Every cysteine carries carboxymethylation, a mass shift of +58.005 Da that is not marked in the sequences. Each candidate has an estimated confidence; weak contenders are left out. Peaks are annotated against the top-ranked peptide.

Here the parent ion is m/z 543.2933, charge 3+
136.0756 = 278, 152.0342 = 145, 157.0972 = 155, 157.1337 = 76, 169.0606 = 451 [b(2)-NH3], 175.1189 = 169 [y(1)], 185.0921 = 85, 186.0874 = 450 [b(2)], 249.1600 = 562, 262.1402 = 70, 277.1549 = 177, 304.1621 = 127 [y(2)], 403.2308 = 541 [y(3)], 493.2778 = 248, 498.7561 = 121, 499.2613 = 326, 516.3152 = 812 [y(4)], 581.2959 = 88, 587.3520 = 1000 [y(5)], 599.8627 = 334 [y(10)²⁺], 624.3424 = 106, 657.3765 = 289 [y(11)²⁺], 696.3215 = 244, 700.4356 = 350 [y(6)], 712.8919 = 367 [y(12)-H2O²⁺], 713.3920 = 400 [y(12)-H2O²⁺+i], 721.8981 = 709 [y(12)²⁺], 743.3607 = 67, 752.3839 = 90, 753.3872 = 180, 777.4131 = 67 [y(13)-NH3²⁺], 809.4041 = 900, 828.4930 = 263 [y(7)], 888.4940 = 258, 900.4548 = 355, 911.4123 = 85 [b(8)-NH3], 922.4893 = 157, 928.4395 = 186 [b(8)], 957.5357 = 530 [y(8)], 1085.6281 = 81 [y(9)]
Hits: {"GQEDLKEQLAIVER": "99%"}
PTMs: none | Molecular formula: C69H118N20O25 | Theoretical neutral mass: 1626.8577 Da | Mass error: +0.2 ppm | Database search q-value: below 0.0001 | Precursor neutral mass: 1626.858 Da
Probably mixed in: YLLDEYAAK (2+), giving 277.1549 (b(2)), 581.2959 (y(5)), 696.3215 (y(6)), 809.4041 (y(7)), 922.4893 (y(8))

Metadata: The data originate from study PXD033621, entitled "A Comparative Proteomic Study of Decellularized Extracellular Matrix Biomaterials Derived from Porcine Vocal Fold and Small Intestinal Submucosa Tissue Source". Material from Sus scrofa was analysed. Sample details: material: vocal fold; treatment: decellularized. The peptides result from digestion with trypsin. Instrument for these spectra: Orbitrap Fusion.